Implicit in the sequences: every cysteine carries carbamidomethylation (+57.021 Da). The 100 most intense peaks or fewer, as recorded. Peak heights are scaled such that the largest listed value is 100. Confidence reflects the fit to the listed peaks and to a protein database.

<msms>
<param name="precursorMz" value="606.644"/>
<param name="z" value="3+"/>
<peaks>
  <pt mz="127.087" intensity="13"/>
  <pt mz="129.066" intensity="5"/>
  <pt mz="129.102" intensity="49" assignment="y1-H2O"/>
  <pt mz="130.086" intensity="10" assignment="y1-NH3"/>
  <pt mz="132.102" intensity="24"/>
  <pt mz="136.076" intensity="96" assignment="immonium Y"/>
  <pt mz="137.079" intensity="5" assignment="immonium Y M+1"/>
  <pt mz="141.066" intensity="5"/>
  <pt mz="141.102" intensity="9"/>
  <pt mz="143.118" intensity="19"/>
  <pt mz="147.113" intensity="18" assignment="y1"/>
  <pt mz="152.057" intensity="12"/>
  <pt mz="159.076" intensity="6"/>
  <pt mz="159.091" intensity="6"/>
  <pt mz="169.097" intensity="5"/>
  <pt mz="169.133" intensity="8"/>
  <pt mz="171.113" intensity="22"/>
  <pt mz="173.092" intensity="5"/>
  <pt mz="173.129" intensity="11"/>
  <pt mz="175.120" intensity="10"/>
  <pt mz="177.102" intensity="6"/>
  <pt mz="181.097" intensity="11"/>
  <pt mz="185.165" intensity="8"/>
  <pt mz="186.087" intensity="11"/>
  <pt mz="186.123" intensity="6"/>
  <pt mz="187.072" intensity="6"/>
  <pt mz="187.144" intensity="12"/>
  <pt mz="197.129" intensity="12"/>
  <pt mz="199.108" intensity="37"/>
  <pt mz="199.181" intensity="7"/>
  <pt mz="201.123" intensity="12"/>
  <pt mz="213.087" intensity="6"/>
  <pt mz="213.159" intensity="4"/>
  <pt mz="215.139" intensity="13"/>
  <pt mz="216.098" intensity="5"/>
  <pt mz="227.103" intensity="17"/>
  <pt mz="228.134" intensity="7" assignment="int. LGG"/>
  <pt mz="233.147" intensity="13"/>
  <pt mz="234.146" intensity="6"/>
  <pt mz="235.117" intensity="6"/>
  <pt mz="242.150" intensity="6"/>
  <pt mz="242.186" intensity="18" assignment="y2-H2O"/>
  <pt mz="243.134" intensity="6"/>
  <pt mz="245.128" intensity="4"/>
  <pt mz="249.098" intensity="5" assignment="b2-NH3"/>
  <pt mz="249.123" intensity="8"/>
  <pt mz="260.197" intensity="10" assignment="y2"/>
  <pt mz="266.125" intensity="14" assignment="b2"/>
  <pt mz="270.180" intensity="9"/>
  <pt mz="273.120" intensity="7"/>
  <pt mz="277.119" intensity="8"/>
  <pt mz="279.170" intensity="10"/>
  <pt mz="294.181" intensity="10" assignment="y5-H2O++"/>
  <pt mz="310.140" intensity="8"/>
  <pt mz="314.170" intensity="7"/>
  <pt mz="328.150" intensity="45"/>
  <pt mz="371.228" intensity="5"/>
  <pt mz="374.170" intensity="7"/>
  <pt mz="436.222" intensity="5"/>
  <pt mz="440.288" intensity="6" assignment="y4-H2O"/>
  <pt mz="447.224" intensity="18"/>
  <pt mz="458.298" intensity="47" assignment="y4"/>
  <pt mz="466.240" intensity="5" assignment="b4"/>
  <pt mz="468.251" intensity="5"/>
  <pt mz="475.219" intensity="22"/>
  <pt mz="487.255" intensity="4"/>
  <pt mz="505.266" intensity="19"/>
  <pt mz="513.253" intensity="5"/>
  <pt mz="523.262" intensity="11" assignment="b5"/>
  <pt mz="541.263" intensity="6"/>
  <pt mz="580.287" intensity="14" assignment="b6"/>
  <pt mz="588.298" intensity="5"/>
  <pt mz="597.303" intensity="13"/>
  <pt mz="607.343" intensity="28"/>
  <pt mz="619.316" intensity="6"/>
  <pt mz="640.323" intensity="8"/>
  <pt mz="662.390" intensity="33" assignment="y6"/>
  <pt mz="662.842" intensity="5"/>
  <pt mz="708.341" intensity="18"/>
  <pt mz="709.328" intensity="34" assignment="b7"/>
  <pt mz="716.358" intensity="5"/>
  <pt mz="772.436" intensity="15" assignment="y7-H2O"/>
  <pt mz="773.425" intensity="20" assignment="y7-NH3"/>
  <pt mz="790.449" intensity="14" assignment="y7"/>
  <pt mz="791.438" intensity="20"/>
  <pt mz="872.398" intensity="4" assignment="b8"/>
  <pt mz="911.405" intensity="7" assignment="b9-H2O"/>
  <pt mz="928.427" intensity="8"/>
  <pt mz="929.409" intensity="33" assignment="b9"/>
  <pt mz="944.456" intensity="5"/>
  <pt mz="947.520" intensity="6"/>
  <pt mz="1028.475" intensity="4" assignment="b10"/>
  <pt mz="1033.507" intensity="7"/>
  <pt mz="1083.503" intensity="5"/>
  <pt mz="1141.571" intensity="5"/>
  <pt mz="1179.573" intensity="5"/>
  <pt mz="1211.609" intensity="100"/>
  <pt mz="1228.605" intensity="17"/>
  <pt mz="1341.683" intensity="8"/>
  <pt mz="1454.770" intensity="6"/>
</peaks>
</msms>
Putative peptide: HQSLGGQ[+0.9840]YGVQGFPTIK
Confidence: probable, 90%
Modifications: deamidation on Q7
Elemental formula: C82H124N22O25
Calculated monoisotopic mass: 1816.9108 Da
Bond coverage: 12 of 16
From protein: Protein disulfide-isomerase A6 (Pdia6, Q922R8)
Precursor neutral mass: 1816.910 Da
Stretches of unproven order: H1-Q2, S3-L4, G12-F13, P14-T15

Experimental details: Sample source (organism): Mus musculus. The sample: strain: NOD; material: pancreatic islets. Digestion: trypsin. Tandem mass spectra were obtained on timsTOF. Note that fragments of known charge are reported as if singly charged.